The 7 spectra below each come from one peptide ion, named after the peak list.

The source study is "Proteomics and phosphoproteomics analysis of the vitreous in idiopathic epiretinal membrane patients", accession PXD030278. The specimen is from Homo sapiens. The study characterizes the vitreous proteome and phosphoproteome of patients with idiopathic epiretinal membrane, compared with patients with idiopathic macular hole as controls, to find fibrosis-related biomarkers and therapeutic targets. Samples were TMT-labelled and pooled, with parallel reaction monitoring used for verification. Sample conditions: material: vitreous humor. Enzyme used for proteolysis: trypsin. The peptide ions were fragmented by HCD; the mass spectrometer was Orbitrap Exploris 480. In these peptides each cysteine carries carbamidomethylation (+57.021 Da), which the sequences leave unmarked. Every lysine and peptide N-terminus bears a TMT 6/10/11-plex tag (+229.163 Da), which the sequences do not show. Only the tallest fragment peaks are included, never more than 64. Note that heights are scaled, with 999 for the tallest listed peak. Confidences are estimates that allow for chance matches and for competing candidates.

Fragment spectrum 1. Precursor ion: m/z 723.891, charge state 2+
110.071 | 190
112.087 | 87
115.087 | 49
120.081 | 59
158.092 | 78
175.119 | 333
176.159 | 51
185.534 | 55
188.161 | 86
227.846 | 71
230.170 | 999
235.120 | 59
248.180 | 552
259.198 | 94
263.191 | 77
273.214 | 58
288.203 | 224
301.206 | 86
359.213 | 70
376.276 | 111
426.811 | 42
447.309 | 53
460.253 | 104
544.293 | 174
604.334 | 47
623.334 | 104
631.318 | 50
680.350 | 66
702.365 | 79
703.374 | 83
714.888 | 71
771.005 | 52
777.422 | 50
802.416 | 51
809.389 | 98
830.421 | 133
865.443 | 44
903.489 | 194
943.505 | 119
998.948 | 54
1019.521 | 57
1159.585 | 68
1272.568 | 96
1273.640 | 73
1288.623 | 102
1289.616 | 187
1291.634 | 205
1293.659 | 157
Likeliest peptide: AQDSAQLSELR [firm, 99%]
Chemical formula: C57[13C]4H104N17[15N]O22 | Monoisotopic mass: 1445.7677 Da | Precursor neutral mass: 1445.767 Da
Matched peaks:
110.071 | 190 [n/a]
112.087 | 87 [immonium R-NH3]
115.087 | 49 [n/a]
120.081 | 59 [n/a]
158.092 | 78 [y1-NH3]
175.119 | 333 [y1]
176.159 | 51 [n/a]
185.534 | 55 [n/a]
188.161 | 86 [n/a]
227.846 | 71 [n/a]
230.170 | 999 [intact tag]
235.120 | 59 [n/a]
248.180 | 552 [n/a]
259.198 | 94 [n/a]
263.191 | 77 [n/a]
273.214 | 58 [a1]
288.203 | 224 [y2]
301.206 | 86 [b1]
359.213 | 70 [n/a]
376.276 | 111 [n/a]
426.811 | 42 [n/a]
447.309 | 53 [n/a]
460.253 | 104 [n/a]
544.293 | 174 [b3]
604.334 | 47 [n/a]
623.334 | 104 [n/a]
631.318 | 50 [b4]
680.350 | 66 [n/a]
702.365 | 79 [b5]
703.374 | 83 [n/a]
714.888 | 71 [parent-H2O++]
771.005 | 52 [n/a]
777.422 | 50 [n/a]
802.416 | 51 [n/a]
809.389 | 98 [n/a]
830.421 | 133 [b6]
865.443 | 44 [n/a]
903.489 | 194 [y8]
943.505 | 119 [b7]
998.948 | 54 [n/a]
1019.521 | 57 [n/a]
1159.585 | 68 [b9]
1272.568 | 96 [n/a]
1273.640 | 73 [n/a]
1288.623 | 102 [n/a]
1289.616 | 187 [n/a]
1291.634 | 205 [n/a]
1293.659 | 157 [n/a]

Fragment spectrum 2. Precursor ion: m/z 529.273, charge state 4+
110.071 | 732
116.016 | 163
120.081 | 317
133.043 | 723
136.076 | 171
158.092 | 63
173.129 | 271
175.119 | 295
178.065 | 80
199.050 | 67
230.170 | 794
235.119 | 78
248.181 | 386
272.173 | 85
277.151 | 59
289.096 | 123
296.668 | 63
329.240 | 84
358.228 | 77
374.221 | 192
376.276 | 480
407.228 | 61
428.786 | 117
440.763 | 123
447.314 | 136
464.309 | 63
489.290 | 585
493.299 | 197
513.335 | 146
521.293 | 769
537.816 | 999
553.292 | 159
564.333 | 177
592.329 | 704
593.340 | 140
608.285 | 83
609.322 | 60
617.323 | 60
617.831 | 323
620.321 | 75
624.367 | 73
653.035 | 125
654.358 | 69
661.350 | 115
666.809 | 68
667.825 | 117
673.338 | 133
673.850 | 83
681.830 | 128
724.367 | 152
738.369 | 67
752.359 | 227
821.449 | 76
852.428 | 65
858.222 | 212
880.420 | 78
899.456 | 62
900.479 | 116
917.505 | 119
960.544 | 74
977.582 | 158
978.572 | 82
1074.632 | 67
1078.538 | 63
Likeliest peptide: GSFACQCPPGYQKR [firm, 99%]
Chemical formula: C86[13C]8H146N24[15N]2O25S2 | Monoisotopic mass: 2113.0603 Da | Precursor neutral mass: 2113.063 Da
Matched peaks:
110.071 | 732 [n/a]
116.016 | 163 [n/a]
120.081 | 317 [immonium F]
133.043 | 723 [immonium C(cam)]
136.076 | 171 [immonium Y]
158.092 | 63 [y1-NH3]
173.129 | 271 [n/a]
175.119 | 295 [y1]
178.065 | 80 [n/a]
199.050 | 67 [n/a]
230.170 | 794 [intact tag]
235.119 | 78 [n/a]
248.181 | 386 [n/a]
272.173 | 85 [n/a]
277.151 | 59 [n/a]
289.096 | 123 [internal CQ]
296.668 | 63 [n/a]
329.240 | 84 [n/a]
358.228 | 77 [n/a]
374.221 | 192 [b2]
376.276 | 480 [n/a]
407.228 | 61 [n/a]
428.786 | 117 [n/a]
440.763 | 123 [y5++]
447.314 | 136 [n/a]
464.309 | 63 [n/a]
489.290 | 585 [y6++]
493.299 | 197 [a3]
513.335 | 146 [n/a]
521.293 | 769 [b3]
537.816 | 999 [y7++]
553.292 | 159 [n/a]
564.333 | 177 [a4]
592.329 | 704 [b4]
593.340 | 140 [n/a]
608.285 | 83 [n/a]
609.322 | 60 [y8-NH3++]
617.323 | 60 [n/a]
617.831 | 323 [y8++]
620.321 | 75 [n/a]
624.367 | 73 [n/a]
653.035 | 125 [n/a]
654.358 | 69 [n/a]
661.350 | 115 [n/a]
666.809 | 68 [n/a]
667.825 | 117 [n/a]
673.338 | 133 [n/a]
673.850 | 83 [n/a]
681.830 | 128 [n/a]
724.367 | 152 [a5]
738.369 | 67 [n/a]
752.359 | 227 [b5]
821.449 | 76 [n/a]
852.428 | 65 [a6]
858.222 | 212 [n/a]
880.420 | 78 [b6]
899.456 | 62 [n/a]
900.479 | 116 [n/a]
917.505 | 119 [n/a]
960.544 | 74 [y6-NH3]
977.582 | 158 [n/a]
978.572 | 82 [n/a]
1074.632 | 67 [y7]
1078.538 | 63 [n/a]

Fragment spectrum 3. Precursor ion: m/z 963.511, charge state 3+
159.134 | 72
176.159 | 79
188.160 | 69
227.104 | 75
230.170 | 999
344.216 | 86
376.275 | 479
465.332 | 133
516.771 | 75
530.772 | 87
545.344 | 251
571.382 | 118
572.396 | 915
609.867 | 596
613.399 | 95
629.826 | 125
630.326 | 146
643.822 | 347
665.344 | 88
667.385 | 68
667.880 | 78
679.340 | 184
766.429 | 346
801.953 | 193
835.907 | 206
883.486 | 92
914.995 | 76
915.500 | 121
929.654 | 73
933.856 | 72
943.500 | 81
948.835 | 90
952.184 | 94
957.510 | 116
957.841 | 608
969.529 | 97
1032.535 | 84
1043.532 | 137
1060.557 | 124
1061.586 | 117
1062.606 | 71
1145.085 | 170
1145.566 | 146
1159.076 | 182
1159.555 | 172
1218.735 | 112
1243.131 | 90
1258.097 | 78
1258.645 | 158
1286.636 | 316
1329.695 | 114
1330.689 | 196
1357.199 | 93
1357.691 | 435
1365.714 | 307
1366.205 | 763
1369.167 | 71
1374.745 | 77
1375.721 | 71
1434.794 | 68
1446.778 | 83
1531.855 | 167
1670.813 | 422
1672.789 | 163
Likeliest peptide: NLREGTCPEAPTDECKPVK [firm, 99%]
Chemical formula: C114[13C]12H209N30[15N]3O39S2 | Monoisotopic mass: 2887.5140 Da | Precursor neutral mass: 2887.511 Da
Matched peaks:
159.134 | 72 [n/a]
176.159 | 79 [n/a]
188.160 | 69 [n/a]
227.104 | 75 [internal PE]
230.170 | 999 [intact tag]
344.216 | 86 [b1]
376.275 | 479 [y1]
465.332 | 133 [y4++]
516.771 | 75 [n/a]
530.772 | 87 [b7++]
545.344 | 251 [y5++]
571.382 | 118 [n/a]
572.396 | 915 [y3]
609.867 | 596 [y6++]
613.399 | 95 [b3]
629.826 | 125 [n/a]
630.326 | 146 [n/a]
643.822 | 347 [b9++]
665.344 | 88 [n/a]
667.385 | 68 [y7++]
667.880 | 78 [n/a]
679.340 | 184 [b10++]
766.429 | 346 [y9++]
801.953 | 193 [y10++]
835.907 | 206 [b13++]
883.486 | 92 [b6-NH3]
914.995 | 76 [y12++]
915.500 | 121 [y12++ 13C]
929.654 | 73 [y4]
933.856 | 72 [n/a]
943.500 | 81 [n/a]
948.835 | 90 [n/a]
952.184 | 94 [n/a]
957.510 | 116 [parent-H2O+++]
957.841 | 608 [parent-NH3+++]
969.529 | 97 [n/a]
1032.535 | 84 [n/a]
1043.532 | 137 [b7-NH3]
1060.557 | 124 [b7]
1061.586 | 117 [n/a]
1062.606 | 71 [n/a]
1145.085 | 170 [n/a]
1145.566 | 146 [n/a]
1159.076 | 182 [b16++]
1159.555 | 172 [n/a]
1218.735 | 112 [y6]
1243.131 | 90 [n/a]
1258.097 | 78 [n/a]
1258.645 | 158 [a9]
1286.636 | 316 [b9]
1329.695 | 114 [n/a]
1330.689 | 196 [n/a]
1357.199 | 93 [n/a]
1357.691 | 435 [b10]
1365.714 | 307 [n/a]
1366.205 | 763 [n/a]
1369.167 | 71 [n/a]
1374.745 | 77 [n/a]
1375.721 | 71 [n/a]
1434.794 | 68 [y8]
1446.778 | 83 [n/a]
1531.855 | 167 [y9]
1670.813 | 422 [b13]
1672.789 | 163 [n/a]

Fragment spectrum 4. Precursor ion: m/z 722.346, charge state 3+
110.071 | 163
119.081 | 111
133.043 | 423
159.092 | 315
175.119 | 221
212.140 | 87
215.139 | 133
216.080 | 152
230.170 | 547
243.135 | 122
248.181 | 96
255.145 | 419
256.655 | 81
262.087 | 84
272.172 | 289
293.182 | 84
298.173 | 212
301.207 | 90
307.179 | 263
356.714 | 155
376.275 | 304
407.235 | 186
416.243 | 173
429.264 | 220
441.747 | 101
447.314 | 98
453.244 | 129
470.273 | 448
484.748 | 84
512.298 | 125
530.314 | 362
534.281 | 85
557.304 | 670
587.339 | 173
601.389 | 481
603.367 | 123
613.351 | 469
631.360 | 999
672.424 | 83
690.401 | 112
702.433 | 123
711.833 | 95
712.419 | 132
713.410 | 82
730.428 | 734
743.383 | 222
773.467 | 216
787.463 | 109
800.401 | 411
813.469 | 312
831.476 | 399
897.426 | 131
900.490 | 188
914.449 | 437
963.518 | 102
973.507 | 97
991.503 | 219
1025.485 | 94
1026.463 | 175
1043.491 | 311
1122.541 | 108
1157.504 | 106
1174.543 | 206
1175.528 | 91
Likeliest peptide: AQTTVTCMENGWSPTPR [firm, 99%]
Chemical formula: C88[13C]4H146N25[15N]O30S2 | Monoisotopic mass: 2164.0244 Da | Precursor neutral mass: 2164.016 Da
Matched peaks:
110.071 | 163 [n/a]
119.081 | 111 [n/a]
133.043 | 423 [immonium C(cam)]
159.092 | 315 [immonium W]
175.119 | 221 [y1]
212.140 | 87 [n/a]
215.139 | 133 [n/a]
216.080 | 152 [n/a]
230.170 | 547 [intact tag]
243.135 | 122 [n/a]
248.181 | 96 [n/a]
255.145 | 419 [y2-NH3]
256.655 | 81 [n/a]
262.087 | 84 [internal TC]
272.172 | 289 [y2]
293.182 | 84 [n/a]
298.173 | 212 [n/a]
301.207 | 90 [b1]
307.179 | 263 [n/a]
356.714 | 155 [n/a]
376.275 | 304 [n/a]
407.235 | 186 [n/a]
416.243 | 173 [n/a]
429.264 | 220 [b2]
441.747 | 101 [n/a]
447.314 | 98 [n/a]
453.244 | 129 [y4-NH3]
470.273 | 448 [y4]
484.748 | 84 [n/a]
512.298 | 125 [b3-H2O]
530.314 | 362 [b3]
534.281 | 85 [n/a]
557.304 | 670 [y5]
587.339 | 173 [n/a]
601.389 | 481 [n/a]
603.367 | 123 [a4]
613.351 | 469 [b4-H2O]
631.360 | 999 [b4]
672.424 | 83 [n/a]
690.401 | 112 [n/a]
702.433 | 123 [a5]
711.833 | 95 [n/a]
712.419 | 132 [b5-H2O]
713.410 | 82 [b5-NH3]
730.428 | 734 [b5]
743.383 | 222 [y6]
773.467 | 216 [n/a]
787.463 | 109 [n/a]
800.401 | 411 [y7]
813.469 | 312 [b6-H2O]
831.476 | 399 [b6]
897.426 | 131 [y8-NH3]
900.490 | 188 [n/a]
914.449 | 437 [y8]
963.518 | 102 [a7]
973.507 | 97 [b7-H2O]
991.503 | 219 [b7]
1025.485 | 94 [y9-H2O]
1026.463 | 175 [y9-NH3]
1043.491 | 311 [y9]
1122.541 | 108 [b8]
1157.504 | 106 [y10-NH3]
1174.543 | 206 [y10]
1175.528 | 91 [n/a]

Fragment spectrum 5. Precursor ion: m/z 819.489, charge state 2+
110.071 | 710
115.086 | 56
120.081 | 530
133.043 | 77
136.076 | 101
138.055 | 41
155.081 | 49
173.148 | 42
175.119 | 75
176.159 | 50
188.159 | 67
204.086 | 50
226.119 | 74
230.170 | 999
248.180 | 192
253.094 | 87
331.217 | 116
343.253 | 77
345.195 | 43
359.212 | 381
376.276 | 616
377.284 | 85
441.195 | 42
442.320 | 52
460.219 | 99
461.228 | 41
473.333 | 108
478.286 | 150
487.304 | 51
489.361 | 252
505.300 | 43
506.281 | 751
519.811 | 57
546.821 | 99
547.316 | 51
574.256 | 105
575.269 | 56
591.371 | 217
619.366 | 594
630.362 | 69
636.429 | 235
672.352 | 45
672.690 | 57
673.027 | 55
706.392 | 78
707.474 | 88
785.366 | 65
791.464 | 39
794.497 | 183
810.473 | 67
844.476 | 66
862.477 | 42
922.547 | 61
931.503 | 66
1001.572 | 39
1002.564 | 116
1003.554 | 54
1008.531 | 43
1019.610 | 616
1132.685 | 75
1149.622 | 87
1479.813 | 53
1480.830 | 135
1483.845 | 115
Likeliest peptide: EFLPQSAFLK [firm, 99%]
Chemical formula: C73[13C]8H126N14[15N]2O19 | Monoisotopic mass: 1636.9594 Da | Precursor neutral mass: 1636.963 Da
Matched peaks:
110.071 | 710 [n/a]
115.086 | 56 [n/a]
120.081 | 530 [immonium F]
133.043 | 77 [n/a]
136.076 | 101 [n/a]
138.055 | 41 [n/a]
155.081 | 49 [n/a]
173.148 | 42 [n/a]
175.119 | 75 [n/a]
176.159 | 50 [n/a]
188.159 | 67 [n/a]
204.086 | 50 [n/a]
226.119 | 74 [internal PQ]
230.170 | 999 [intact tag]
248.180 | 192 [n/a]
253.094 | 87 [n/a]
331.217 | 116 [a1]
343.253 | 77 [n/a]
345.195 | 43 [n/a]
359.212 | 381 [b1]
376.276 | 616 [y1]
377.284 | 85 [n/a]
441.195 | 42 [n/a]
442.320 | 52 [n/a]
460.219 | 99 [n/a]
461.228 | 41 [n/a]
473.333 | 108 [n/a]
478.286 | 150 [a2]
487.304 | 51 [n/a]
489.361 | 252 [y2]
505.300 | 43 [n/a]
506.281 | 751 [b2]
519.811 | 57 [n/a]
546.821 | 99 [n/a]
547.316 | 51 [n/a]
574.256 | 105 [n/a]
575.269 | 56 [n/a]
591.371 | 217 [a3]
619.366 | 594 [b3]
630.362 | 69 [n/a]
636.429 | 235 [y3]
672.352 | 45 [n/a]
672.690 | 57 [n/a]
673.027 | 55 [n/a]
706.392 | 78 [n/a]
707.474 | 88 [y4]
785.366 | 65 [n/a]
791.464 | 39 [n/a]
794.497 | 183 [y5]
810.473 | 67 [parent-H2O++]
844.476 | 66 [b5]
862.477 | 42 [n/a]
922.547 | 61 [y6]
931.503 | 66 [b6]
1001.572 | 39 [n/a]
1002.564 | 116 [n/a]
1003.554 | 54 [n/a]
1008.531 | 43 [n/a]
1019.610 | 616 [y7]
1132.685 | 75 [y8]
1149.622 | 87 [b8]
1479.813 | 53 [n/a]
1480.830 | 135 [n/a]
1483.845 | 115 [n/a]

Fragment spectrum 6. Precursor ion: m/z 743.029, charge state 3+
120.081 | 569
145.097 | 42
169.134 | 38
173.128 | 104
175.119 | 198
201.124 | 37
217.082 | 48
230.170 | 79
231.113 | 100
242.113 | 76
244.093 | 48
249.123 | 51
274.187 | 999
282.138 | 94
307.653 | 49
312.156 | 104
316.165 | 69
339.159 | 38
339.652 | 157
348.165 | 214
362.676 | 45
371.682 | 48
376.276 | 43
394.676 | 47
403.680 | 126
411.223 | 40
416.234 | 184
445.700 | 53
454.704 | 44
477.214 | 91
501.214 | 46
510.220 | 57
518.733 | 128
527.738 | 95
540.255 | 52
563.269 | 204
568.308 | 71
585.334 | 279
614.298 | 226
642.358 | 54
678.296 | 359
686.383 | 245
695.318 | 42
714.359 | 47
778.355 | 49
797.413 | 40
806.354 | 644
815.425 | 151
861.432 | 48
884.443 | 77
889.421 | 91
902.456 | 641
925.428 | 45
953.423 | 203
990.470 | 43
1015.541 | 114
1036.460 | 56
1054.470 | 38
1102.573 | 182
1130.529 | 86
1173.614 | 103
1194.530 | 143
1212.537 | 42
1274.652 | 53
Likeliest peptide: ADM[Oxidation]DQFTASISETPVDVR [firm, 99%]
Chemical formula: C91[13C]4H152N23[15N]O35S | Monoisotopic mass: 2226.0677 Da | Precursor neutral mass: 2226.065 Da
Matched peaks:
120.081 | 569 [immonium F]
145.097 | 42 [n/a]
169.134 | 38 [n/a]
173.128 | 104 [internal SI-CO]
175.119 | 198 [y1]
201.124 | 37 [internal SI]
217.082 | 48 [internal SE]
230.170 | 79 [intact tag]
231.113 | 100 [internal FT-H2O]
242.113 | 76 [n/a]
244.093 | 48 [internal DQ]
249.123 | 51 [internal FT]
274.187 | 999 [y2]
282.138 | 94 [n/a]
307.653 | 49 [n/a]
312.156 | 104 [internal PVD]
316.165 | 69 [n/a]
339.159 | 38 [n/a]
339.652 | 157 [n/a]
348.165 | 214 [n/a]
362.676 | 45 [n/a]
371.682 | 48 [n/a]
376.276 | 43 [n/a]
394.676 | 47 [n/a]
403.680 | 126 [n/a]
411.223 | 40 [internal PVDV]
416.234 | 184 [b2]
445.700 | 53 [n/a]
454.704 | 44 [n/a]
477.214 | 91 [n/a]
501.214 | 46 [n/a]
510.220 | 57 [n/a]
518.733 | 128 [n/a]
527.738 | 95 [n/a]
540.255 | 52 [n/a]
563.269 | 204 [b3]
568.308 | 71 [y5-NH3]
585.334 | 279 [y5]
614.298 | 226 [b4-CH4SO]
642.358 | 54 [n/a]
678.296 | 359 [b4]
686.383 | 245 [y6]
695.318 | 42 [n/a]
714.359 | 47 [n/a]
778.355 | 49 [a5]
797.413 | 40 [y7-H2O]
806.354 | 644 [b5]
815.425 | 151 [y7]
861.432 | 48 [n/a]
884.443 | 77 [y8-H2O]
889.421 | 91 [b6-CH4SO]
902.456 | 641 [y8]
925.428 | 45 [a6]
953.423 | 203 [b6]
990.470 | 43 [b7-CH4SO]
1015.541 | 114 [y9]
1036.460 | 56 [b7-H2O]
1054.470 | 38 [b7]
1102.573 | 182 [y10]
1130.529 | 86 [n/a]
1173.614 | 103 [y11]
1194.530 | 143 [b9-H2O]
1212.537 | 42 [b9]
1274.652 | 53 [y12]

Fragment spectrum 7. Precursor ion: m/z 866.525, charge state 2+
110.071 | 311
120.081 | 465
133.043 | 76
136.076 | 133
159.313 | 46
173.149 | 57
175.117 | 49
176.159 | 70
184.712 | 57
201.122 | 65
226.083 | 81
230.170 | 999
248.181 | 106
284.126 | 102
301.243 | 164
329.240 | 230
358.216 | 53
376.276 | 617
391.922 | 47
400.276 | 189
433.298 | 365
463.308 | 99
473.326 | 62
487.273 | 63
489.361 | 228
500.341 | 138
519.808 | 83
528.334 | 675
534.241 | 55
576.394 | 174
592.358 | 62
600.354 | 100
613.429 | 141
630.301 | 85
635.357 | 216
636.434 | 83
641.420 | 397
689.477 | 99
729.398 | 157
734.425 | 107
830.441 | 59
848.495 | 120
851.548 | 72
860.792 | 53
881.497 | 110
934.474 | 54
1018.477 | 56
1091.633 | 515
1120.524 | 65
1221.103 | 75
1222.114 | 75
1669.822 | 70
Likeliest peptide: VAQLPLFVSDGK [firm, 99%]
Chemical formula: C75[13C]8H136N16[15N]2O21 | Monoisotopic mass: 1731.0337 Da | Precursor neutral mass: 1731.035 Da
Matched peaks:
110.071 | 311 [n/a]
120.081 | 465 [immonium F]
133.043 | 76 [n/a]
136.076 | 133 [n/a]
159.313 | 46 [n/a]
173.149 | 57 [n/a]
175.117 | 49 [n/a]
176.159 | 70 [n/a]
184.712 | 57 [n/a]
201.122 | 65 [n/a]
226.083 | 81 [n/a]
230.170 | 999 [intact tag]
248.181 | 106 [n/a]
284.126 | 102 [n/a]
301.243 | 164 [a1]
329.240 | 230 [b1]
358.216 | 53 [internal PLF]
376.276 | 617 [y1]
391.922 | 47 [n/a]
400.276 | 189 [b2]
433.298 | 365 [y2]
463.308 | 99 [n/a]
473.326 | 62 [n/a]
487.273 | 63 [n/a]
489.361 | 228 [n/a]
500.341 | 138 [a3]
519.808 | 83 [n/a]
528.334 | 675 [b3]
534.241 | 55 [n/a]
576.394 | 174 [n/a]
592.358 | 62 [n/a]
600.354 | 100 [n/a]
613.429 | 141 [n/a]
630.301 | 85 [n/a]
635.357 | 216 [y4]
636.434 | 83 [n/a]
641.420 | 397 [b4]
689.477 | 99 [n/a]
729.398 | 157 [n/a]
734.425 | 107 [y5]
830.441 | 59 [n/a]
848.495 | 120 [n/a]
851.548 | 72 [b6]
860.792 | 53 [n/a]
881.497 | 110 [y6]
934.474 | 54 [n/a]
1018.477 | 56 [n/a]
1091.633 | 515 [y8]
1120.524 | 65 [n/a]
1221.103 | 75 [n/a]
1222.114 | 75 [n/a]
1669.822 | 70 [n/a]